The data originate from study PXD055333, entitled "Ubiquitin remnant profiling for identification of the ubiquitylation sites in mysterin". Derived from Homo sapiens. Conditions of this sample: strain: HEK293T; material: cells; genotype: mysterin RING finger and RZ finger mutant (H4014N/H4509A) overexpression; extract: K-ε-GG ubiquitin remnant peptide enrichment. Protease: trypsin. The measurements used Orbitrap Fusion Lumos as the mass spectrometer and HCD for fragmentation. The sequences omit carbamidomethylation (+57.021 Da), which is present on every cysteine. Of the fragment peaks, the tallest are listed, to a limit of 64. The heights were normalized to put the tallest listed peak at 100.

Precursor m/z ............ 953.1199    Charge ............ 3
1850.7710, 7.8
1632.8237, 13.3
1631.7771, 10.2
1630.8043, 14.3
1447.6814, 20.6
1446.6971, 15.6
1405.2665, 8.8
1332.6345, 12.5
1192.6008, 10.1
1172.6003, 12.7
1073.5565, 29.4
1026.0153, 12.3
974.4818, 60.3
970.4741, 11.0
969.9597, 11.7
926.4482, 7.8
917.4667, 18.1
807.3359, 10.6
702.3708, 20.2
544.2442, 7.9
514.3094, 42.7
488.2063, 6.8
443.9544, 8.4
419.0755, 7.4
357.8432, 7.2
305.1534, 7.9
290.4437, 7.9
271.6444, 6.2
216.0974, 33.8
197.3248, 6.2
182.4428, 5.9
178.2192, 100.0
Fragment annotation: 216.10 b2 | 514.31 y3 | 702.37 y5 | 807.34 b7 | 917.47 y7 | 974.48 y8 | 1026.02 y18^2 | 1073.56 y9 | 1172.60 y10 | 1332.63 y11 | 1446.70 y12 | 1630.80 y14
Best candidate: SQMESMLISGYALNCVVGSQGMPK[+114.0429]R
Confidence: fairly confident
Other possibilities: none
Chemical formula: C118H197N35O39S4; Calculated monoisotopic mass: 2856.3391 Da; Intensity explained: 51%; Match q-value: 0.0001; Observed mass: 2856.338 Da; Order not shown by the fragments: S1-Q2, M3-L7, I8-Y11, A12-L13, S19-Q20, G21-M22, P23-R25